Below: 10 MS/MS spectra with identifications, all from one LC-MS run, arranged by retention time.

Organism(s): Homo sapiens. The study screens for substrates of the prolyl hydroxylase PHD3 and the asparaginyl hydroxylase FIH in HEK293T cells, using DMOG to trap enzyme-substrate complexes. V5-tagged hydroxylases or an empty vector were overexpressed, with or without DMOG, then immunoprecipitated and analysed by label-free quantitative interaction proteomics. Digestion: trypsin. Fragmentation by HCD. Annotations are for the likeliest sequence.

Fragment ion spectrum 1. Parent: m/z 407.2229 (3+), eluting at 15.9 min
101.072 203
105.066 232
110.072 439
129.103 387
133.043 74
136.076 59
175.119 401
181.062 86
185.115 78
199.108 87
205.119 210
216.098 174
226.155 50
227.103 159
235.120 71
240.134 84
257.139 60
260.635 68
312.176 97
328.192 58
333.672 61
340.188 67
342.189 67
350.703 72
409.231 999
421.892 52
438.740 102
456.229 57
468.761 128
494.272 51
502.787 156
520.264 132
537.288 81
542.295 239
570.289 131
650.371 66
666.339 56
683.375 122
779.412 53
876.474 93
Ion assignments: 101.072 (immonium Q), 110.072 (immonium H), 175.119 (y1), 199.108 (int(PE-CO)), 205.119 (y3 2+), 216.098 (b2), 226.155 (int(KP)), 227.103 (int(PE)), 235.120 (int(PH)), 260.635 (y4-NH3 2+), 312.176 (y2), 333.672 (b6-NH3 2+), 340.188 (int(PEL)), 342.189 (b6 2+), 409.231 (y3), 438.740 (y7 2+), 494.272 (y8-NH3 2+), 502.787 (y8 2+), 520.264 (y4-NH3), 537.288 (y4), 542.295 (a5), 570.289 (b5), 650.371 (y5), 666.339 (b6-NH3), 683.375 (b6), 779.412 (y6), 876.474 (y7)
Candidate peptides:
- SQKPELQPHR (secure, 99%)
Monoisotopic mass: 1218.6469 Da
Error: -0.0 ppm
Protein's organism: Homo sapiens
Order taken from the database: S1-Q2

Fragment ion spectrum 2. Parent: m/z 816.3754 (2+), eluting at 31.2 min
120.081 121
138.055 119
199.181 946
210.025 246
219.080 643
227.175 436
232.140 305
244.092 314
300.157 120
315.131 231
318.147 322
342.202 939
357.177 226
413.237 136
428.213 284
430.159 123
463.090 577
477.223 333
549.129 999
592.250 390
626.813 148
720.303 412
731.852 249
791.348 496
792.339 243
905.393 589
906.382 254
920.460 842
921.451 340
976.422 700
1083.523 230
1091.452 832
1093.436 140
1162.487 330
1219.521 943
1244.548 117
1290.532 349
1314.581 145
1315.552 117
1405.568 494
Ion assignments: 199.181 (a2), 227.175 (b2), 232.140 (y2), 244.092 (int(QD)), 300.157 (int(LDA)), 315.131 (int(AQD)), 342.202 (b3), 357.177 (int(LDAG)), 413.237 (b4), 477.223 (y4), 592.250 (y5), 720.303 (y6), 791.348 (y7), 905.393 (y8), 976.422 (y9), 1091.452 (y10), 1162.487 (y11), 1219.521 (y12), 1290.532 (y13), 1405.568 (y14)
Candidate peptides:
- LLDAGADANAQDNMGR (secure, 99%)
Monoisotopic mass: 1630.7369 Da
Error: -0.4 ppm
Protein's organism: Homo sapiens
Order taken from the database: N13-M14, G15-R16

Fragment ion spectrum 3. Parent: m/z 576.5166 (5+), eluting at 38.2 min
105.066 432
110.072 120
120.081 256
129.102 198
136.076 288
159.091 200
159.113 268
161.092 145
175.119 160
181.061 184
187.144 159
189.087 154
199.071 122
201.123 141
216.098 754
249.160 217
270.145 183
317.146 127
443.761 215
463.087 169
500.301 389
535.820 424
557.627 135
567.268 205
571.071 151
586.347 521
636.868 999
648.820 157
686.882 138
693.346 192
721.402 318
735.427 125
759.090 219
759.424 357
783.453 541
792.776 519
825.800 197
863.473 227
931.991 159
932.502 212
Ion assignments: 110.072 (immonium H), 161.092 (int(TS-CO)), 175.119 (y1), 189.087 (int(TS)), 199.071 (b2-NH3), 201.123 (int(VT)), 216.098 (b2), 317.146 (b3), 443.761 (y7 2+), 500.301 (y8 2+), 535.820 (y9 2+), 586.347 (y10 2+), 636.868 (y11 2+), 648.820 (b12-NH3 2+), 721.402 (y19 3+), 759.090 (y20 3+), 759.424 (y20 3+ iso1), 783.453 (y14 2+), 792.776 (y21 3+), 825.800 (y22 3+), 863.473 (y15 2+), 931.991 (y16 2+)
Candidate peptides:
- SQTSVTLSIVHC(cam)PPVTTAIIHRPHAR (secure, 99%)
Monoisotopic mass: 2877.5396 Da
Error: +2.4 ppm
Protein's organism: Homo sapiens
Order taken from the database: S1-Q2, S8-V10, P13-V15, I20-A25

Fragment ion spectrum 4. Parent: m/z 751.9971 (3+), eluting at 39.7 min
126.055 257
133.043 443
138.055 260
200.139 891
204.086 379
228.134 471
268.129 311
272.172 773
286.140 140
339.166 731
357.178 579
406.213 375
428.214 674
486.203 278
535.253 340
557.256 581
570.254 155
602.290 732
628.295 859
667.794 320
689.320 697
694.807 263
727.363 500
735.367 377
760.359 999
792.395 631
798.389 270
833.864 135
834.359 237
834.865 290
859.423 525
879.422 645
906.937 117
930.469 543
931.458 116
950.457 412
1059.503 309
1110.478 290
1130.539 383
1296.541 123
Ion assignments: 133.043 (immonium C(cam)), 200.139 (a2), 228.134 (b2), 268.129 (y4 2+), 286.140 (int(IDG)), 406.213 (y3), 486.203 (int(PLC(cam)D)), 535.253 (y4), 570.254 (b6-H2O), 735.367 (y6), 792.395 (y7), 798.389 (b8), 833.864 (y15 2+), 834.359 (y15 2+ iso1), 834.865 (y15 2+ iso2), 879.422 (y8), 950.457 (y9), 1110.478 (y10), 1296.541 (y12)
Candidate peptides:
- NIDGSTPLC(cam)DAC(cam)ASGSIEC(cam)VK (secure, 99%)
Monoisotopic mass: 2252.9712 Da
Error: -0.8 ppm
Protein's organism: Homo sapiens
Order taken from the database: N1-I2, D3-T6, P7-L8, D10-A11, S16-I17, C19-K21

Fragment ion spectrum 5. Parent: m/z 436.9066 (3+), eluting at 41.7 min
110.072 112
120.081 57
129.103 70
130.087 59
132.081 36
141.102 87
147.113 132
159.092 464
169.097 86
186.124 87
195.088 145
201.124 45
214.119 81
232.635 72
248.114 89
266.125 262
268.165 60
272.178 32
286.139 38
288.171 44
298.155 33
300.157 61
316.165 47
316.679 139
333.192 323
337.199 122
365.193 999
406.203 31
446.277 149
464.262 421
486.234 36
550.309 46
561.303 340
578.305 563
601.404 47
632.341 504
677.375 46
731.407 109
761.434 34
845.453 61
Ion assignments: 110.072 (immonium H), 129.103 (y1-H2O), 130.087 (y1-NH3), 147.113 (y1), 159.092 (immonium W), 186.124 (int(VN-CO)), 195.088 (b2), 214.119 (int(VN)), 232.635 (b5 2+), 248.114 (b3-H2O), 266.125 (b3), 286.139 (int(VAD)), 300.157 (int(ADL)), 316.165 (y2-NH3), 333.192 (y2), 337.199 (a4), 365.193 (b4), 446.277 (y3), 464.262 (b5), 486.234 (int(ADLW)), 550.309 (a6), 561.303 (y4), 578.305 (b6), 632.341 (y5), 677.375 (b7), 731.407 (y6), 845.453 (y7)
Candidate peptides:
- HGAVVNVADLWK (secure, 99%)
Monoisotopic mass: 1307.6986 Da
Error: -0.5 ppm
Protein's organism: Homo sapiens
Order taken from the database: H1-G2

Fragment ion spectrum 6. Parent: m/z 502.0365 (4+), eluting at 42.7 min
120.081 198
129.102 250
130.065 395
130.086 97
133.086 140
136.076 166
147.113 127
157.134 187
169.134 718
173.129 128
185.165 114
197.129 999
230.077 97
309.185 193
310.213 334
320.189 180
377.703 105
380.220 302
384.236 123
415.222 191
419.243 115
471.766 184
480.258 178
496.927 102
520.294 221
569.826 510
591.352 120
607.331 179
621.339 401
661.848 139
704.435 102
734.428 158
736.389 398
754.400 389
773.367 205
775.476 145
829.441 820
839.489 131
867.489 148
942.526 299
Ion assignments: 129.102 (y1-H2O), 130.086 (y1-NH3), 147.113 (y1), 309.185 (y6 2+), 310.213 (int(IPV)), 377.703 (b6 2+), 380.220 (y11 3+), 384.236 (b3), 415.222 (y8 2+), 471.766 (y9 2+), 569.826 (y11 2+), 736.389 (b6-H2O), 754.400 (b6), 829.441 (y8), 839.489 (a7), 867.489 (b7), 942.526 (y9)
Candidate peptides:
- VRQPWSIPVLPDDKGGLK (probable, 90%)
Monoisotopic mass: 2004.1156 Da
Error: +0.6 ppm
Protein's organism: Homo sapiens
Order taken from the database: V1-Q3, P4-S6, P8-V9, P11-D12, D13-L17

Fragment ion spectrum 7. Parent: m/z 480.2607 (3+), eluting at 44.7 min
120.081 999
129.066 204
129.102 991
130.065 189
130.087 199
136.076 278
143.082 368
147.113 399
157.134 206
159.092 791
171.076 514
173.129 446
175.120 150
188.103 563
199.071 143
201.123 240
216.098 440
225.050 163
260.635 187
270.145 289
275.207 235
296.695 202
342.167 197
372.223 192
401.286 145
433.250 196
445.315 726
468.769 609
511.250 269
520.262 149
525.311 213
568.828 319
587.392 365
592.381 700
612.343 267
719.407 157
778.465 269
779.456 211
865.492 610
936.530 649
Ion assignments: 120.081 (immonium F), 129.102 (y1-H2O), 130.087 (y1-NH3), 147.113 (y1), 159.092 (immonium W), 173.129 (int(SI-CO)), 188.103 (a2), 199.071 (b2-NH3), 201.123 (int(SI)), 216.098 (b2), 275.207 (y2), 296.695 (y5 2+), 433.250 (y7 2+), 445.315 (y4), 468.769 (y8 2+), 525.311 (y9 2+), 568.828 (y10 2+), 592.381 (y5), 612.343 (y11 2+), 778.465 (y6), 865.492 (y7), 936.530 (y8)
Candidate peptides:
- NTSSIASWFGLKK (secure, 99%)
Monoisotopic mass: 1437.7616 Da
Error: -0.9 ppm
Protein's organism: Homo sapiens
Order taken from the database: N1-T2, G10-L11

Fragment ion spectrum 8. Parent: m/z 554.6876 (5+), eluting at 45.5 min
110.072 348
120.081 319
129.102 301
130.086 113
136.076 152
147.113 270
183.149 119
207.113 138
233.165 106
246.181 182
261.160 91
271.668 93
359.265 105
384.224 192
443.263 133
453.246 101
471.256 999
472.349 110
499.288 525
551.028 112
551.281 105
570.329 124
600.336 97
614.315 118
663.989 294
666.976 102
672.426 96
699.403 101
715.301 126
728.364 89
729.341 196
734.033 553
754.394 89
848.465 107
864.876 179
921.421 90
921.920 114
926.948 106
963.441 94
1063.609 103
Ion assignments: 110.072 (immonium H), 129.102 (y1-H2O), 130.086 (y1-NH3), 136.076 (immonium Y), 147.113 (y1), 246.181 (y2), 359.265 (y3), 443.263 (a5), 453.246 (b5-H2O), 471.256 (b5), 472.349 (y4), 551.281 (prec-NH3 5+), 570.329 (b6), 663.989 (y17 3+), 666.976 (b18 3+), 672.426 (y6), 734.033 (y19 3+), 754.394 (y13 2+), 926.948 (y16 2+), 1063.609 (y9)
Candidate peptides:
- DKGGLVPLHNAC(cam)SYGHYEVAELLVK (secure, 99%)
Monoisotopic mass: 2768.3956 Da
Error: +2.2 ppm
Protein's organism: Homo sapiens
Order taken from the database: D1-L5, P7-L8, N10-C12, S13-H16, Y17-E18, A20-E21

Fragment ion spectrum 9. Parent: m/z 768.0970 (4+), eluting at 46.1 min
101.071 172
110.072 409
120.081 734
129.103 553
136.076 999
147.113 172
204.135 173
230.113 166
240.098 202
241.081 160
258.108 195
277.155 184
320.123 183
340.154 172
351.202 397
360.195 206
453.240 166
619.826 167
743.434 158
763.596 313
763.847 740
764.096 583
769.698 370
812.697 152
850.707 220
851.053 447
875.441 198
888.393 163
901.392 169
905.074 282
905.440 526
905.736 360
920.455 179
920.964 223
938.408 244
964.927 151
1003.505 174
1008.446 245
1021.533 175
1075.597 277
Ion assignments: 101.071 (a1), 110.072 (immonium H), 120.081 (immonium F), 129.103 (y1-H2O), 136.076 (immonium Y), 147.113 (y1), 204.135 (y2), 230.113 (a2), 240.098 (b2-H2O), 241.081 (b2-NH3), 258.108 (b2), 320.123 (int(DFG)), 340.154 (b3-NH3), 351.202 (y3), 453.240 (y9 2+), 763.596 (prec-H2O 4+), 763.847 (prec-H2O 4+ iso1), 764.096 (prec-H2O 4+ iso2), 850.707 (y22 3+), 905.074 (y23 3+)
Candidate peptides:
- QEVYDEYKSYC(cam)DNLGYHPLSAADFGK (probable, 90%)
Monoisotopic mass: 3068.3498 Da
Error: +3.0 ppm
Protein's organism: Homo sapiens
Order taken from the database: Q1-E2, D5-H17, P18-D23

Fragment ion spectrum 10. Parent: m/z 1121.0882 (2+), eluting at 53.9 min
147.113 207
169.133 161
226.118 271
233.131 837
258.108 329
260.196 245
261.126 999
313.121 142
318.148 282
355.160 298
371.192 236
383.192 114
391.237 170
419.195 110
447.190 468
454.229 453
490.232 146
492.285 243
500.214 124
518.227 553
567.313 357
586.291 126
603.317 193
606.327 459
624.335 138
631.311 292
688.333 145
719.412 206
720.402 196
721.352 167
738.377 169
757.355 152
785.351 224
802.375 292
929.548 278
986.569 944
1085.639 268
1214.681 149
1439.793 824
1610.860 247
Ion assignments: 147.113 (y1), 226.118 (int(PQ)), 233.131 (a2), 258.108 (int(QE)), 260.196 (y2), 261.126 (b2), 318.148 (b3), 355.160 (int(PQE)), 371.192 (int(LGEA)), 383.192 (b4-CH4SO), 391.237 (y3), 419.195 (a4), 447.190 (b4), 454.229 (b5-CH4SO), 490.232 (a5), 492.285 (y4), 500.214 (b5-H2O), 518.227 (b5), 567.313 (b6-CH4SO), 603.317 (a6), 606.327 (y5), 624.335 (b7-CH4SO), 631.311 (b6), 688.333 (b7), 719.412 (y6), 720.402 (y13 2+), 738.377 (b8-CH4SO), 785.351 (b8-NH3), 802.375 (b8), 929.548 (y8), 986.569 (y9), 1085.639 (y10), 1214.681 (y11), 1439.793 (y13), 1610.860 (y15)
Candidate peptides:
- M(ox)LGEALGNPQEVGPLLNTMIK (secure, 99%)
Monoisotopic mass: 2240.1545 Da
Error: +3.3 ppm
Protein's organism: Homo sapiens
Order taken from the database: M1-L2, P9-Q10, P14-L15